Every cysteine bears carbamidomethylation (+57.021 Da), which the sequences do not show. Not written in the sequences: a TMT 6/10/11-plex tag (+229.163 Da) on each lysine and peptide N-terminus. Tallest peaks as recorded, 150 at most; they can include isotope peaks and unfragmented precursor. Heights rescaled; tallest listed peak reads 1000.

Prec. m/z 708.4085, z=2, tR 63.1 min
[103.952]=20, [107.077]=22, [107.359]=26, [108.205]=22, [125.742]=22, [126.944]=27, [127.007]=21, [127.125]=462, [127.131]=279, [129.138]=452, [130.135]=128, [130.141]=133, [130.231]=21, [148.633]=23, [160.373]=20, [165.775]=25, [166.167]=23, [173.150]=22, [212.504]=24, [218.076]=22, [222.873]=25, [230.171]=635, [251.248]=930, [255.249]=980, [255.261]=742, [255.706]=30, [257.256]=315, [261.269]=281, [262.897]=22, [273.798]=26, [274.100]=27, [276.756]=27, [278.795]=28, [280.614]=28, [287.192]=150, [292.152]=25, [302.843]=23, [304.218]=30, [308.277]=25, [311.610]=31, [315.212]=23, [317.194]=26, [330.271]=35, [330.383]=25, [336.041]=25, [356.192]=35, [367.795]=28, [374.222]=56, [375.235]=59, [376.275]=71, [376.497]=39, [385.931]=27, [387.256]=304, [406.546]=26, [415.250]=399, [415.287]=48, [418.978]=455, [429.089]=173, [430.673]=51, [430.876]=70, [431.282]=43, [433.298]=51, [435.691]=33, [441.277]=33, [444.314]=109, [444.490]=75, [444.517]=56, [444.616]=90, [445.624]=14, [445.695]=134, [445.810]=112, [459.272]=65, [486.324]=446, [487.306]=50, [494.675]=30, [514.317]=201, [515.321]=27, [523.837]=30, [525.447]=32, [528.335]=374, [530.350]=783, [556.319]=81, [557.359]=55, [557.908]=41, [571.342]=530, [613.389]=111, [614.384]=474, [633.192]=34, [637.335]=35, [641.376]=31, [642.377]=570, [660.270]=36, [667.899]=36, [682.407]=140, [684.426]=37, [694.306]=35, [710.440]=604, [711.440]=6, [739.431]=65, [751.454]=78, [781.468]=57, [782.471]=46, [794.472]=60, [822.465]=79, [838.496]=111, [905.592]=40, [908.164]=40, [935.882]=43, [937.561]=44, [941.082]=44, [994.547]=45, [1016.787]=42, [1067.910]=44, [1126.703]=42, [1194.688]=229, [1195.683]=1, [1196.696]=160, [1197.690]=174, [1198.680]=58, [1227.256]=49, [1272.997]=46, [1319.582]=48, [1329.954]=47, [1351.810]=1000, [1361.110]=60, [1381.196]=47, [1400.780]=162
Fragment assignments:
376.275  y1
433.298  y2
530.350  y3
287.192  b1
415.250  b2
514.317  b3
571.342  b4
642.377  b5
739.431  b6
415.287  y2-H2O
613.389  y4-CH4SO
710.440  y5-CH4SO
838.496  y7-CH4SO
937.561  y8-CH4SO
822.465  b7-CH4SO
387.256  a2
486.324  a3
614.384  a5
711.440  a6
356.192  int QVGA
230.171  tag ion
127.125  reporter ion
127.131  reporter ion
129.138  reporter ion
130.135  reporter ion
130.141  reporter ion
515.321  b3+i
Rank 1: GQVGAPM[Oxidation]PGK
Match probability: 0.99
Elemental formula: C56[13C]8H108N14[15N]2O17S | Theoretical neutral mass: 1414.8008 Da | Error: +1.2 ppm | Matched intensity: 43% | Measured neutral mass: 1414.802 Da

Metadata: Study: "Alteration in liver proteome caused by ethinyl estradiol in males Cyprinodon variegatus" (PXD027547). Source organism: Cyprinodon variegatus. Conditions of this sample: run type: fraction series; material: liver; sex: male; TMT mix: 5 ethinyl estradiol 100 ng/L pools and 5 solvent control (DMSO) pools; time: 7 days exposure. The digest was prepared with trypsin. The data come from LTQ Orbitrap Elite.